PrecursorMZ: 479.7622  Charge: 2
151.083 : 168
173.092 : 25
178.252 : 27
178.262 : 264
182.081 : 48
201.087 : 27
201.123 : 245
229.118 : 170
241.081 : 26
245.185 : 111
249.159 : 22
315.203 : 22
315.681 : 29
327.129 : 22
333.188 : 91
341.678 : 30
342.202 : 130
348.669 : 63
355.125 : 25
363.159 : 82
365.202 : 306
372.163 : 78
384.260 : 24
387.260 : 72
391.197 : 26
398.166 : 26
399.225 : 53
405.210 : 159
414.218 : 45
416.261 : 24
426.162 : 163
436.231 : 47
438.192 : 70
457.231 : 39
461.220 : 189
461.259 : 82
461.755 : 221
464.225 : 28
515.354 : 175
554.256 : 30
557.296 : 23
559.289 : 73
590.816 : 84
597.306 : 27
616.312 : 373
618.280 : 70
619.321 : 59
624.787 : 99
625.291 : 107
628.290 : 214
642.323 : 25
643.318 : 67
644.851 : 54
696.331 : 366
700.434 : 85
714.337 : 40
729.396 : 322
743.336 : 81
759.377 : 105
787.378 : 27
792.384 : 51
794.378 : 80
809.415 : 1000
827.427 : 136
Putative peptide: EENAKAALL (high, 99%)
PTMs: none
Explained intensity: 37%
Backbone bonds with an ion: 5 of 8
Protein: Paraneoplastic antigen Ma1 (PNMA1, Q8ND90)
Position in protein: 58-66
Organism: Homo sapiens
Annotated peaks: 809.42 (b8-H2O) | 696.33 (b7-H2O) | 515.35 (y5) | 426.16 (b4-H2O) | 405.21 (b8-H2O^2) | 827.43 (b8) | 245.19 (y2) | 625.29 (b6-H2O) | 700.43 (y7) | 387.26 (y4) | 348.67 (b7-H2O^2) | 414.22 (b8^2) | 714.34 (b7) | 554.26 (b5-H2O) | 241.08 (b2-H2O) | 355.13 (b3-H2O) | 384.26 (KAAL internal)

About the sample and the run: Organism: Homo sapiens. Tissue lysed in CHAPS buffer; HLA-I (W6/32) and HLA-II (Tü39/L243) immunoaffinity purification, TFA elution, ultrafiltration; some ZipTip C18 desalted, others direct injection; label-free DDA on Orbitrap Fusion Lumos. Sample details: material: brain tumor tissue; clinical group: medulloblastoma; extract: HLA class I immunoprecipitation (W6/32). The samples were not digested with a protease. Tandem mass spectra were obtained on Orbitrap Fusion Lumos by means of CID fragmentation.